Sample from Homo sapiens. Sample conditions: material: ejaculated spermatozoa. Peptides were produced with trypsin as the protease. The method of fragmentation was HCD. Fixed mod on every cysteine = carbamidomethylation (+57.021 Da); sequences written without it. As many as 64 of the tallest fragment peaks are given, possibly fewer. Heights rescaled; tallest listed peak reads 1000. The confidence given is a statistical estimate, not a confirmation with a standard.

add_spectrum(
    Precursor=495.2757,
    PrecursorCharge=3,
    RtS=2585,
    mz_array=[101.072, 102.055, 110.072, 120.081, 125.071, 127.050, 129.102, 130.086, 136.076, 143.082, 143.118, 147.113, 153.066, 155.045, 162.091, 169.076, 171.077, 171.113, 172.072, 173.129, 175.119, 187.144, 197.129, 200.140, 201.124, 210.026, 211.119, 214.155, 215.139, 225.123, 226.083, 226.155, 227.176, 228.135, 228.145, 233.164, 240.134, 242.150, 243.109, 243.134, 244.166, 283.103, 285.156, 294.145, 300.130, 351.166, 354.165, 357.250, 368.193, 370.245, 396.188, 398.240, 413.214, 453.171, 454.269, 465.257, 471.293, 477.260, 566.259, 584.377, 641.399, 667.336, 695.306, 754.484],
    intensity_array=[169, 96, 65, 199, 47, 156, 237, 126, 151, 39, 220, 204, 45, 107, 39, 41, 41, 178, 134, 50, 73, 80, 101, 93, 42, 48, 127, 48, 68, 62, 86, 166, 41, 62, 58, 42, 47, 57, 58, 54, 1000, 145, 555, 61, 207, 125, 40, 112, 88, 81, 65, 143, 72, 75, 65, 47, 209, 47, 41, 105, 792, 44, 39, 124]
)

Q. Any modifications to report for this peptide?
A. Modifications to report: none.

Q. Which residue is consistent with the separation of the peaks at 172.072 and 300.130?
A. That is a gap of 128.058, so it matches glutamine (Q) (residue mass 128.059).

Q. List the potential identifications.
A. GNQLESTLGINLPK - 99%

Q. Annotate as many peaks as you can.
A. y(1) at 147.113 | y(2) at 244.166 | y(3) at 357.250 | y(4) at 471.293 | y(5) at 584.377 | y(6) at 641.399 | y(7) at 754.484 | b(2) at 172.072 | b(3) at 300.130 | b(4) at 413.214 | y(1)-H2O at 129.102 | y(1)-NH3 at 130.086 | y(2)-H2O at 226.155 | y(4)-NH3 at 454.269 | b(2)-NH3 at 155.045 | b(3)-NH3 at 283.103 | b(4)-NH3 at 396.188 | internal-LG-CO at 143.118 | internal-LG at 171.113 | internal-TL-CO at 187.144 | internal-TL-H2O at 197.129 | internal-IN-CO at 200.140 | internal-QL-CO at 214.155 | internal-TL at 215.139 | internal-LE-H2O at 225.123 | internal-IN at 228.135 | internal-QL at 242.150 | internal-NQ at 243.109 | internal-LE at 243.134 | internal-GIN at 285.156 | internal-LGIN at 398.240 | imm Q at 101.072 | imm E at 102.055

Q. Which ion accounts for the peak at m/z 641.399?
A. m/z 641.399 is y(6): the last 6 residues (GINLPK), charge 1+.

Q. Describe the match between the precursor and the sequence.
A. Referenced to the computed m/z of 495.2753, the error is +0.7 ppm.

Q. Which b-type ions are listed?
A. b2, b3 and b4.

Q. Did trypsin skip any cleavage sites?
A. Zero.